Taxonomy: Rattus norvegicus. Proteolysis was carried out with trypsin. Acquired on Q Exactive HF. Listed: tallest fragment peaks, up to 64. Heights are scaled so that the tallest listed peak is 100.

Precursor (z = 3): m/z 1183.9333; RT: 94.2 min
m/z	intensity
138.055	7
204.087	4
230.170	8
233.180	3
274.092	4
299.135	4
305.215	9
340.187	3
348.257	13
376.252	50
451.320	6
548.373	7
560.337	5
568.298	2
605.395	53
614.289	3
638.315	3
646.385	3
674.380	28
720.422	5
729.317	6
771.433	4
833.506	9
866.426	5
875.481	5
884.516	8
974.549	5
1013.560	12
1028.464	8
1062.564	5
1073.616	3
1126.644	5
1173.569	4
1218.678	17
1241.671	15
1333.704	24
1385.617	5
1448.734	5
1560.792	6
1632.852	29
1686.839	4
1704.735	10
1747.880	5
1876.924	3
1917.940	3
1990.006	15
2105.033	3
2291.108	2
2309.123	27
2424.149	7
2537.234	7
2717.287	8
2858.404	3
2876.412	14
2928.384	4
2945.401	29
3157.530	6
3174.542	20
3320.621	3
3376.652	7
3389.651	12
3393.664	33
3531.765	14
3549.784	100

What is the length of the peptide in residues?
The peptide is 27 residues long.

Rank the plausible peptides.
{"[+304.2071]-APSNPLELDGFDLEDALDDRNDLDGPK[+304.2071]": "99%"}

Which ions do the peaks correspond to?
451.320: y1 +K[+304.2071], 548.373: y2 +P, 605.395: y3 +G, 720.422: y4 +D, 833.506: y5 +L, 1218.678: y8 +RND, 1333.704: y9 +D, 1448.734: y10 +D, 1632.852: y12 +AL, 1747.880: y13 +D, 1876.924: y14 +E, 1990.006: y15 +L, 2105.033: y16 +D, 2309.123: y18 +GF, 2424.149: y19 +D, 2537.234: y20 +L, 2876.412: y23 +PLE, 3174.542: y26 +PSN, 376.252: b1 +[+304.2071]-A, 560.337: b3 +PS, 674.380: b4 +N, 771.433: b5 +P, 884.516: b6 +L, 1013.560: b7 +E, 1126.644: b8 +L, 1241.671: b9 +D, 1560.792: b12 +GFD, 1917.940: b15 +LED, 2717.287: b22, 2945.401: b24 +LD, 2291.108: y18-H2O, 2858.404: y23-H2O, 3157.530: y26-NH3, 2928.384: b24-NH3, 348.257: a1, 646.385: a4, 3549.784: p, 299.135: internal PSN, 340.187: internal PLE, 568.298: internal PLELD, 638.315: internal PSNPLE, 305.215: tag ion

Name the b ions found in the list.
b1, b3, b4, b5, b6, b7, b8, b9, b12, b15, b22 and b24.

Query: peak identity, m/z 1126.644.
m/z: 1126.644 | Ion: b8 | Description: the first 8 residues (APSNPLEL), charge 1+

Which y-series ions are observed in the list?
y1, y2, y3, y4, y5, y8, y9, y10, y12, y13, y14, y15, y16, y18, y19, y20, y23 and y26.

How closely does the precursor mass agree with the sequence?
The theoretical m/z is 1183.9329, which gives an error of +0.4 ppm.